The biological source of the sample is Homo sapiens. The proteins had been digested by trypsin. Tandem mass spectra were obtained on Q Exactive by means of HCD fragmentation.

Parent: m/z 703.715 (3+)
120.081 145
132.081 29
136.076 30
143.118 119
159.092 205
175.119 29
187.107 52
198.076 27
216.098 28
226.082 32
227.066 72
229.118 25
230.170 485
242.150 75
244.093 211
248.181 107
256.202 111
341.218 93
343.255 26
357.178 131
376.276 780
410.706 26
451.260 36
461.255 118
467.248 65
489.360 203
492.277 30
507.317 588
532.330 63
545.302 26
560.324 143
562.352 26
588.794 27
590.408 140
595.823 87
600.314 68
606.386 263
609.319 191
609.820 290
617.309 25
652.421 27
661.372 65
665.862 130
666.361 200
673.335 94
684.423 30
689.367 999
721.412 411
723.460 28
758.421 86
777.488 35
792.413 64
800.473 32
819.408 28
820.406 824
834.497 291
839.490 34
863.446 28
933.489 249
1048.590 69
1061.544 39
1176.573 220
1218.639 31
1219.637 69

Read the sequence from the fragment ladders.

Precursor at m/z 703.715 and 3+, hence neutral mass 2108.123 Da.

y series, read from the C-terminus, beginning at water plus a proton (19.018):
y1 376.276: +357.258 = K(+229.16)
y2 507.317: +131.041 = M
y3 606.386: +99.069 = V
y4 721.412: +115.026 = D
y5 834.497: +113.085 = L/I
y7 1048.590: +214.093 = a gap, perhaps D + V
End of the y ladder to MH+: 1060.54 = a gap, not read here

Reading the b ions from the N-terminus, with a proton (1.007) as the start:
b? 461.255: +460.248 = a gap, perhaps A + C(+57.02), after taking off the terminal +229.16
b? 560.324: +99.069 = V
b? 689.367: +129.043 = E
b? 820.406: +131.039 = M
b? 933.489: +113.083 = L/I
b? 1061.544: +128.055 = Q
b? 1176.573: +115.029 = D

The complement of y 834.497 lies 99.07 from b 1176.573: V

These singly charged ions give only part of the sequence: [460.248 Da]VEMLQDVLDVMK[TMT6plex]. I and L are not distinguished.

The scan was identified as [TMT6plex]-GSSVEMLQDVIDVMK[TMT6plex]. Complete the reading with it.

460.248 Da is [TMT6plex]-GSS, whose residues add up to 460.248.
Peptide mass: 2108.126 Da (calculated).

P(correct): 0.99
Peaks accounted for: {"b5": 689.367, "b6": 820.406, "y1": 376.276, "y2": 507.317, "intact tag": 230.170, "y4": 721.412, "y5": 834.497, "y3": 606.386, "b7": 933.489, "b9": 1176.573, "QD internal": 244.093, "b4": 560.324, "LQD internal": 357.178, "b3": 461.255, "LQ internal": 242.150, "y7": 1048.590, "a5": 661.372, "a6": 792.413, "a4": 532.330, "SV internal": 187.107, "b8": 1061.544, "QD-CO internal": 216.098, "VE internal": 229.118}